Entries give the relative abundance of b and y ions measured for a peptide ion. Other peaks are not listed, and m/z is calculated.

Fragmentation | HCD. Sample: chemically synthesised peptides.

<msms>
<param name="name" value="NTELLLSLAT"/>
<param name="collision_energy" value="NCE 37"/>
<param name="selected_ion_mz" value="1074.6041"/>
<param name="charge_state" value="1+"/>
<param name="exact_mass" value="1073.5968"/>
<mz>191.1026 216.0979 345.1405 458.2245 571.3086</mz>
<intensity>2 100 70 54 10</intensity>
<assignment>"y2" "b2" "b3" "b4" "b5"</assignment>
</msms>

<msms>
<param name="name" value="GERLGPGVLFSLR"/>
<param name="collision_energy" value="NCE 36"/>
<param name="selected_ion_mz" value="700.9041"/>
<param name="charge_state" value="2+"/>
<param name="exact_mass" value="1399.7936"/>
<mz>175.1190 187.0713 288.2030 343.1725 375.2350 440.2560 456.2565 513.2780 522.3035 607.8720 635.3875 667.3522 734.4559 766.4206 791.4774 879.5047 888.5302 945.5516 1026.5731 1058.6357 1113.6051 1226.6892</mz>
<intensity>100 35 15 45 12 10 9 6 21 63 25 13 6 37 8 41 60 99 16 54 23 10</intensity>
<assignment>"y1" "b2" "y2" "b3" "y3" "b9(2+)" "b4" "b5" "y4" "y11(2+)" "y5" "b7" "y6" "b8" "y7" "b9" "y8" "y9" "b10" "y10" "b11" "b12"</assignment>
</msms>

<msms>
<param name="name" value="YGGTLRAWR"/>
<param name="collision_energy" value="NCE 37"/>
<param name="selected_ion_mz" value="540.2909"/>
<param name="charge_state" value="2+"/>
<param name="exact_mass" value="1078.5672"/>
<mz>175.1190 221.0921 278.1135 294.6719 351.2139 361.1983 379.1612 401.7378 430.2485 432.2354 458.7592 588.3365 648.3464 701.4205 719.3835 859.4897 905.4628 916.5112</mz>
<intensity>100 50 18 5 10 13 8 3 10 44 24 3 19 3 15 3 21 8</intensity>
<assignment>"y1" "b2" "b3" "y4(2+)" "y5(2+)" "y2" "b4" "y6(2+)" "y7(2+)" "y3" "y8(2+)" "y4" "b6" "y5" "b7" "y7" "b8" "y8"</assignment>
</msms>